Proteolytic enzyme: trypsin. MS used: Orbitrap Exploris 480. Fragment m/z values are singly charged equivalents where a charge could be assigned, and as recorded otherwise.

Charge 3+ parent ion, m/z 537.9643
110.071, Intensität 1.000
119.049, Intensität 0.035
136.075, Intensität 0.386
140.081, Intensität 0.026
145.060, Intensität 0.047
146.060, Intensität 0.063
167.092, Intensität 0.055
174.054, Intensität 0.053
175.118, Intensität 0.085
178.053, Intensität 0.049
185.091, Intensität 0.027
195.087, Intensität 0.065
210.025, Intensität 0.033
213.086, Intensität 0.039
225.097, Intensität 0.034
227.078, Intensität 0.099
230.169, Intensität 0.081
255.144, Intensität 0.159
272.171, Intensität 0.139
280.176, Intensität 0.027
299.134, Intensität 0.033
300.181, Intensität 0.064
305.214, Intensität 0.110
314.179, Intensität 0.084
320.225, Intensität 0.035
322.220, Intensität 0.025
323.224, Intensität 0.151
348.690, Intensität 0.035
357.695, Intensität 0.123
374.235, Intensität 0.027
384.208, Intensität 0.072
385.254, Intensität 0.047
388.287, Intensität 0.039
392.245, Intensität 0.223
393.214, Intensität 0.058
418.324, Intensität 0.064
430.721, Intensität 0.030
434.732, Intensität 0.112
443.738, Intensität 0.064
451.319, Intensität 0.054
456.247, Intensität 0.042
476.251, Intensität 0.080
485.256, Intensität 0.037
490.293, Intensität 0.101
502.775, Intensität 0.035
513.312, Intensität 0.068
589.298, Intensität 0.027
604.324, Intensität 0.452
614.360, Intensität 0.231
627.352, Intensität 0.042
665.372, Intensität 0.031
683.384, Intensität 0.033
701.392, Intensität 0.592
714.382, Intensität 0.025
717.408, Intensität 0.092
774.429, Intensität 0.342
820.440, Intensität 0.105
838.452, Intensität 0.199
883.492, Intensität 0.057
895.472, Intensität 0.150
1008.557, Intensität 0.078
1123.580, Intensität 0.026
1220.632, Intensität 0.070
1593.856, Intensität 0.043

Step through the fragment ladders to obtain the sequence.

Precursor: m/z 537.9643; charge: 3+; neutral mass: 1610.871 Da.

y ions, from the C-terminus, starting at water plus a proton (19.018):
y1 175.118: +156.100 = R
y2 272.171: +97.053 = P
y3 385.254: +113.083 = L/I
y4 513.312: +128.058 = Q
y5 614.360: +101.048 = T
y6 701.392: +87.032 = S
y7 838.452: +137.060 = H
y8 895.472: +57.020 = G
y9 1008.557: +113.085 = L/I
y10 1123.580: +115.023 = D
y11 1220.632: +97.052 = P
Last y ion to whole peptide (MH+): 391.25 = S with the terminal +304.21

Take a proton (1.007) as the start and read the b series from the N-terminus:
b1 392.245: +391.238 = S with the terminal +304.21
b3 604.324: +212.079 = a mass that would fit D + P
b4 717.408: +113.084 = L/I
b5 774.429: +57.021 = G

Result: [TMTpro]-SPDLGHSTQIPR, 1610.870 Da (calculated). The masses do not tell L from I, so that choice is not read from the ladders.

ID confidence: 99%
Ion assignments: 110.071 imm(H) | 167.092 int(GH-CO) | 175.118 y1 | 185.091 int(PD-CO) | 195.087 int(GH) | 213.086 int(PD) | 225.097 int(HS) | 255.144 y2-NH3 | 272.171 y2 | 305.214 tag ion | 385.254 y3 | 392.245 b1 | 456.247 b6 2+ | 513.312 y4 | 604.324 b3 | 614.360 y5 | 683.384 y6-H2O | 701.392 y6 | 717.408 b4 | 774.429 b5 | 820.440 y7-H2O | 838.452 y7 | 895.472 y8 | 1008.557 y9 | 1123.580 y10 | 1220.632 y11